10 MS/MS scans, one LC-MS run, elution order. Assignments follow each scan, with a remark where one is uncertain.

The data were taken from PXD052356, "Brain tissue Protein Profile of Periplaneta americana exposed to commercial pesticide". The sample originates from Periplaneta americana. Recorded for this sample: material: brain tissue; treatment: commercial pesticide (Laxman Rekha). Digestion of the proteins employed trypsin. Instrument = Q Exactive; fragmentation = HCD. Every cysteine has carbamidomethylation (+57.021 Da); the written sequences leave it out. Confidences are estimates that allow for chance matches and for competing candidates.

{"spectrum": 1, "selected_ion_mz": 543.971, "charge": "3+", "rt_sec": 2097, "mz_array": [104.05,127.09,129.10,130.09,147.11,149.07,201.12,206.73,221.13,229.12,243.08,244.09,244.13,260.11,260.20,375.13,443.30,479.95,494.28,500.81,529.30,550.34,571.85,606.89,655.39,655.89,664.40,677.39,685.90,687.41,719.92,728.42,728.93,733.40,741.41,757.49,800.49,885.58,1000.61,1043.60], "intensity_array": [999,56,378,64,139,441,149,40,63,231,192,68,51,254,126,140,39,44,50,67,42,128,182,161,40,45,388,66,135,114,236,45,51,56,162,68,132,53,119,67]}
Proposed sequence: none found

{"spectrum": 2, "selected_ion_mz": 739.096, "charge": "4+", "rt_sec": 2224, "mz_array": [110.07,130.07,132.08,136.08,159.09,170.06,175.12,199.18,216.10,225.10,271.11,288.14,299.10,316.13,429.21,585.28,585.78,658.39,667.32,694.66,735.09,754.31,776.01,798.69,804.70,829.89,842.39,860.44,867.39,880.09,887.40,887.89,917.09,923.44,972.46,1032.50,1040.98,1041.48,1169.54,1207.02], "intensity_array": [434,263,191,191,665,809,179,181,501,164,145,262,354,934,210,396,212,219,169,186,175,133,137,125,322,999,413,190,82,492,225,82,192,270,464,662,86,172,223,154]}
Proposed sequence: WEIISDEHGIDPTGAYHGDSDLQLER 0.90
Cleavages seen: 12 of 25 | Protein: Tubulin beta chain (ANN_24218, A0ABQ8S2H1) | Residues: 63-88 | Specificity: one end was not made by the enzyme
Ion assignments: [(829.89, "y15++"), (316.13, "b2+"), (159.09, "Imm-W"), (1032.50, "y9+"), (880.09, "y24+++"), (972.46, "y18++"), (110.07, "Imm-H"), (842.39, "y23+++"), (585.28, "y10++"), (804.70, "y22+++"), (288.14, "a2+"), (887.40, "y16++"), (1169.54, "y10+"), (658.39, "y5+"), (429.21, "b3+"), (136.08, "Imm-Y"), (860.44, "y7+"), (175.12, "y1+"), (1041.48, "y19++ iso1"), (1040.98, "y19++")]

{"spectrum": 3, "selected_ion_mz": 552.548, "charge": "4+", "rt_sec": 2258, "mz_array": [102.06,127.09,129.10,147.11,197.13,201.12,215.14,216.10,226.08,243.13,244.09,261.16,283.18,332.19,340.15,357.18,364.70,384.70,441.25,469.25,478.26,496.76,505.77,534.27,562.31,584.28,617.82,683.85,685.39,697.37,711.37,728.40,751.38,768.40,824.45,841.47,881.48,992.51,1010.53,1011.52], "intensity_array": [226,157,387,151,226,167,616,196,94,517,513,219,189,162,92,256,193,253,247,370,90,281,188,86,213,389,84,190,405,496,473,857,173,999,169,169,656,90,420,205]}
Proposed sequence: KK[Carbamyl]LEADINELEIALDHANK 0.50; K[Carbamyl]KLEADINELEIALDHANK 0.30; [Carbamyl]-KKLEADINELEIALDHANK 0.10
The fragments leave the site open.
Protein: Myosin heavy chain, muscle (ANN_16030, A0ABQ8SHU0) | Residues: 2300-2318
Ion assignments, taking the likeliest candidate: [(768.40, "y7+"), (728.40, "b6+"), (881.48, "y8+"), (215.14, "LE-CO internal"), (243.13, "LE internal"), (244.09, "NE internal"), (697.37, "y6+"), (711.37, "b6-NH3+"), (1010.53, "y9+"), (584.28, "y5+"), (129.10, "y1-H2O+"), (469.25, "y4+"), (496.76, "y9-H2O++"), (357.18, "INE internal"), (384.70, "y7++"), (441.25, "y8++"), (102.06, "Imm-E"), (261.16, "y2+"), (562.31, "y10++"), (216.10, "NE-CO internal"), (364.70, "b6++"), (683.85, "y12++"), (283.18, "b2-NH3+"), (505.77, "y9++"), (751.38, "y7-NH3+"), (824.45, "b7-NH3+"), (841.47, "b7+"), (332.19, "y3+"), (147.11, "y1+"), (226.08, "NE-H2O internal"), (478.26, "b8++"), (992.51, "y9-H2O+"), (534.27, "b9-NH3++"), (617.82, "y11-H2O++")]

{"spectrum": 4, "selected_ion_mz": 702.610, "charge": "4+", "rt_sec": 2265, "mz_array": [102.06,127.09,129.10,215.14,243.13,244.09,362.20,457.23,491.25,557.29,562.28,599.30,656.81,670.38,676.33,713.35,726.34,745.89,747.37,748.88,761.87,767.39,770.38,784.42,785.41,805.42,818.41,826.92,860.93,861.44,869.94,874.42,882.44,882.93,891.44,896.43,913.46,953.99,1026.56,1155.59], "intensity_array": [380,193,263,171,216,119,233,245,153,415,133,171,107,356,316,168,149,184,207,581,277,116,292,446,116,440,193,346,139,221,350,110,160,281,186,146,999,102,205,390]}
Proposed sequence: unidentified

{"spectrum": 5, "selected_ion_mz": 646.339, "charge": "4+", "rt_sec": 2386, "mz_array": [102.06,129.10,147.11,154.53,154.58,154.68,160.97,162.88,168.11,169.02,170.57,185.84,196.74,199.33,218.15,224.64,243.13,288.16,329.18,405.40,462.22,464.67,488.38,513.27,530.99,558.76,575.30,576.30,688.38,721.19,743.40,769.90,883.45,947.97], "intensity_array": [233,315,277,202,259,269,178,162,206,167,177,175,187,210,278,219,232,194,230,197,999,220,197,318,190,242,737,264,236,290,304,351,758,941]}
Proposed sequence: RKLESELQTLHSDLDELLN[Deamidated]EAK 0.85; anything else 0.15
Cleavages seen: 9 of 21 | Protein: Myosin heavy chain, muscle (ANN_16030, A0ABQ8SHU0) | Residues: 2412-2433
Ion assignments: [(462.22, "y4+"), (947.97, "b16++"), (883.45, "b15++"), (575.30, "y5+"), (513.27, "b13+++"), (129.10, "y1-H2O+"), (743.40, "b6+"), (218.15, "y2+"), (147.11, "y1+"), (576.30, "y15+++"), (688.38, "y6+"), (102.06, "Imm-E"), (243.13, "LE internal"), (329.18, "y3-H2O+"), (288.16, "y5++")]

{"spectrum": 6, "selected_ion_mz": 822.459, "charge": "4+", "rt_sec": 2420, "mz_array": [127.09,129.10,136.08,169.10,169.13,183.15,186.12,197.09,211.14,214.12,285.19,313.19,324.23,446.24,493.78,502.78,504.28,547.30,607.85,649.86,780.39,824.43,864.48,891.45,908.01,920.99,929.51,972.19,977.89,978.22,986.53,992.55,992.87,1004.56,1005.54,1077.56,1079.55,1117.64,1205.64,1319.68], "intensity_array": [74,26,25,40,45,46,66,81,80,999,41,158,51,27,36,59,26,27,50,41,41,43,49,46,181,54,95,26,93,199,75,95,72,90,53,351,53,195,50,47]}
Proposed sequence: VNVPVVGGHSGVTIIPLISQAK[Carbamyl]PTVEFNKDK 0.25; anything else 0.75
Ion assignments: [(214.12, "b2+"), (1077.56, "y9+"), (313.19, "b3+"), (929.51, "y16++"), (197.09, "b2-NH3+"), (211.14, "IP internal"), (186.12, "a2+"), (920.99, "y16-NH3++"), (324.23, "IIP internal"), (1319.68, "y11+"), (183.15, "IP-CO internal"), (824.43, "y14++"), (780.39, "y6+"), (649.86, "b14-H2O++"), (285.19, "a3+"), (547.30, "PVVGGH internal"), (129.10, "y1-H2O+"), (504.28, "y4+")]

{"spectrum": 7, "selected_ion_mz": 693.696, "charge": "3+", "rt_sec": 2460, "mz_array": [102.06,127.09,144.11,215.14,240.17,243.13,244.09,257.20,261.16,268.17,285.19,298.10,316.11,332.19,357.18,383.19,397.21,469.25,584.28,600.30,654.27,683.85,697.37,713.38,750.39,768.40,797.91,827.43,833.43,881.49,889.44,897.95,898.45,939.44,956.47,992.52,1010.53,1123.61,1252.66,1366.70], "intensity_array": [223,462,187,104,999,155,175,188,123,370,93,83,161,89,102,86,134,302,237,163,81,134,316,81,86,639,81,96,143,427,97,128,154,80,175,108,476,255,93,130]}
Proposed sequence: [Carbamyl]-KLEADINELEIALDHANK 0.85; K[Carbamyl]LEADINELEIALDHANK 0.05
The fragments leave the site open.
Cleavages seen: 15 of 17 | Protein: Myosin heavy chain, muscle (ANN_16030, A0ABQ8SHU0) | Residues: 2301-2318
Ion assignments, taking the likeliest candidate: [(768.40, "y7+"), (1010.53, "y9+"), (881.49, "y8+"), (268.17, "b2-NH3+"), (697.37, "y6+"), (469.25, "y4+"), (1123.61, "y10+"), (584.28, "y5+"), (102.06, "Imm-E"), (257.20, "a2+"), (144.11, "a1+"), (244.09, "NE internal"), (956.47, "b8+"), (600.30, "b5+"), (316.11, "EAD internal"), (243.13, "LE internal"), (898.45, "y16++ iso1"), (833.43, "y15++"), (397.21, "b3-NH3+"), (683.85, "y12++"), (1366.70, "y12+"), (897.95, "y16++"), (261.16, "y2+"), (992.52, "y9-H2O+"), (215.14, "LE-CO internal"), (357.18, "INE internal"), (889.44, "y16-NH3++"), (827.43, "b7+"), (1252.66, "y11+"), (285.19, "b2+"), (332.19, "y3+"), (750.39, "y7-H2O+"), (298.10, "EAD-H2O internal"), (797.91, "y14++"), (713.38, "b6+"), (939.44, "b8-NH3+")]

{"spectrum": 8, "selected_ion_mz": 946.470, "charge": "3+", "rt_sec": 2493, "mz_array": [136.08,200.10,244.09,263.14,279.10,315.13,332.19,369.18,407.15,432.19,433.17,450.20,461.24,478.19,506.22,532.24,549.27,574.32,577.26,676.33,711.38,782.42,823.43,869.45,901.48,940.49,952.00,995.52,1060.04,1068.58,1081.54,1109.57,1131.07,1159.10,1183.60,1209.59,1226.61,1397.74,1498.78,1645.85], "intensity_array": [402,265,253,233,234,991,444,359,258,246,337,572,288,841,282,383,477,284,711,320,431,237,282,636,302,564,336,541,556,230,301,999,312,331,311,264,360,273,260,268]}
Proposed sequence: unknown

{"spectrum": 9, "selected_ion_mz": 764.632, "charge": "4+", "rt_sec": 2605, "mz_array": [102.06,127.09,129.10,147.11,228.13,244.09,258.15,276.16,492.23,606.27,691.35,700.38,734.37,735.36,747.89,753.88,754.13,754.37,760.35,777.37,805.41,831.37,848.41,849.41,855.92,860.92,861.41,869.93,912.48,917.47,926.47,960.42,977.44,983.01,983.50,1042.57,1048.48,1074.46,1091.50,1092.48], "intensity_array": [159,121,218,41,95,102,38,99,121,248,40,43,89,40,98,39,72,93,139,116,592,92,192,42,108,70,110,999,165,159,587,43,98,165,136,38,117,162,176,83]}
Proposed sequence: KLESELQTLHSDLDELLNEAK[Carbamyl]NSEEK 0.90
Cleavages seen: 15 of 25 | Protein: Myosin heavy chain, muscle (ANN_16030, A0ABQ8SHU0) | Residues: 2413-2438
Ion assignments: [(869.93, "b15++"), (805.41, "b14++"), (926.47, "b16++"), (606.27, "y5+"), (129.10, "y1-H2O+"), (848.41, "y7+"), (1091.50, "y9+"), (912.48, "b8-NH3+"), (983.01, "b17++"), (1074.46, "y9-NH3+"), (102.06, "Imm-E"), (917.47, "b16-H2O++"), (760.35, "y6-NH3+"), (492.23, "y4+"), (777.37, "y6+"), (861.41, "b15-NH3++"), (244.09, "NE internal"), (276.16, "y2+"), (747.89, "b13++"), (977.44, "y8+"), (228.13, "LN internal"), (831.37, "y7-NH3+"), (860.92, "b15-H2O++"), (700.38, "b6+"), (960.42, "y8-NH3+"), (147.11, "y1+"), (691.35, "b12++"), (1042.57, "b9+"), (258.15, "y2-H2O+")]

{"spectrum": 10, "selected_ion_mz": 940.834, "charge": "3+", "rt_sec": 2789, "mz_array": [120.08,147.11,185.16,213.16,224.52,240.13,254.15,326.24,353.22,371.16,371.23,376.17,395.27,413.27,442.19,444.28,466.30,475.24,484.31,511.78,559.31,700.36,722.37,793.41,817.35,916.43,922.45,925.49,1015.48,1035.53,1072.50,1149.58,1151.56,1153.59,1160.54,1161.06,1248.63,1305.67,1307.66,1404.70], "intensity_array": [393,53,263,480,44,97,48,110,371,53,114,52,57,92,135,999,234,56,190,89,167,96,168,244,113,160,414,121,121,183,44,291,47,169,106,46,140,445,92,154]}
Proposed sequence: VIISAPSADAPM[Oxidation]FVVGVNLEAYDPSLK as its M+1 isotope 0.90
Cleavages seen: 14 of 26
Ion assignments: [(444.28, "y4+"), (213.16, "b2+"), (1305.67, "y12+"), (922.45, "y8+"), (120.08, "Imm-F"), (1149.58, "y10+"), (185.16, "a2+"), (793.41, "y7+"), (466.30, "b5-H2O+"), (484.31, "b5+"), (1035.53, "y9+"), (722.37, "y6+"), (559.31, "y5+"), (442.19, "PSADA internal"), (925.49, "b10+"), (326.24, "b3+"), (413.27, "b4+"), (395.27, "b4-H2O+"), (147.11, "y1+"), (371.16, "PSAD internal"), (1151.56, "b12-H2O+")]